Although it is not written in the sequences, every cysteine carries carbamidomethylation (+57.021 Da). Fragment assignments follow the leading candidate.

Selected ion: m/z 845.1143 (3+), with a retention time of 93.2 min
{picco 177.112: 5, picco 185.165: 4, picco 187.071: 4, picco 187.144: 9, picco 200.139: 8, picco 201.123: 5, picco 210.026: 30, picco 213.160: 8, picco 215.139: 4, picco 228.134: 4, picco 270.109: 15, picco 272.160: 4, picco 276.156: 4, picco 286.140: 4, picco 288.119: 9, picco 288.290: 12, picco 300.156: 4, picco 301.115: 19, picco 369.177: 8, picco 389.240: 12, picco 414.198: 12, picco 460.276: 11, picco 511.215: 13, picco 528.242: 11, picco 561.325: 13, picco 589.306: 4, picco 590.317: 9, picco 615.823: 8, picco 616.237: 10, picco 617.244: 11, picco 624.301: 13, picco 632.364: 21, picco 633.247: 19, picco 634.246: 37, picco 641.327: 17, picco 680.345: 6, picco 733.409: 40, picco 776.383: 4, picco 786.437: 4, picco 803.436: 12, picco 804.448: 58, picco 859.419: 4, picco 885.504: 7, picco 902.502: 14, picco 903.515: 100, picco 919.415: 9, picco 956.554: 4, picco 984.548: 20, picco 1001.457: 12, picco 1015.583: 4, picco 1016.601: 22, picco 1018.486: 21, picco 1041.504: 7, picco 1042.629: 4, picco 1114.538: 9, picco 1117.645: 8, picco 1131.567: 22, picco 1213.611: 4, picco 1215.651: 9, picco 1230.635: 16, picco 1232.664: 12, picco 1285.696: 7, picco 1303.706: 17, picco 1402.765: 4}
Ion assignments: y2+ (276.156), y3+ (389.240), y4+ (460.276), y5+ (561.325), y6+ (632.364), y7+ (733.409), y8+ (804.448), y9+ (903.515), y10+ (1016.601), y11+ (1117.645), y12+ (1232.664), y13+ (1303.706), b2+ (187.071), b3+ (301.115), b4+ (414.198), b5+ (528.242), b6+ (641.327), b8+ (919.415), b9+ (1018.486), b10+ (1131.567), b11+ (1230.635), y5-H2O++ (272.160), y8-H2O+ (786.437), y9-H2O+ (885.504), y12-NH3+ (1215.651), y13-H2O+ (1285.696), b5-NH3+ (511.215), b6-NH3+ (624.301), b9-NH3+ (1001.457), b10-NH3+ (1114.538), b11-NH3+ (1213.611), int VL-CO (185.165), int TI-CO (187.144), int NL-CO (200.139), int VL (213.160), int TI (215.139), int NL (228.134), int ADT-H2O (270.109), int VAD (286.140), int ADT (288.119)
Call: ADNLNIYDVLVADTIVATATALEK (confidence 99%)
Modifications: none
Monoisotopic mass: 2532.3323 Da
Matched intensity: 71%
Bonds covered: 20 of 23
Protein match: Large ribosomal subunit protein uL4 (rplD, P73319)
Protein positions: 180-203
Protein's organism: Synechocystis sp.
Residues whose order the peaks leave open: A1-D2, Y7-D8, E23-K24

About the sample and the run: The sample was obtained from Synechocystis sp. PCC 6803 substr. GT-I. The sample: strain: PCC 6803 substrain GT-I; material: cells; medium: BG-11; setting: turbidostat photobioreactor, artificial day-night light regime, 7% CO2. Digest: trypsin. The fragmentation method was HCD, and the measurements were made on Q Exactive HF.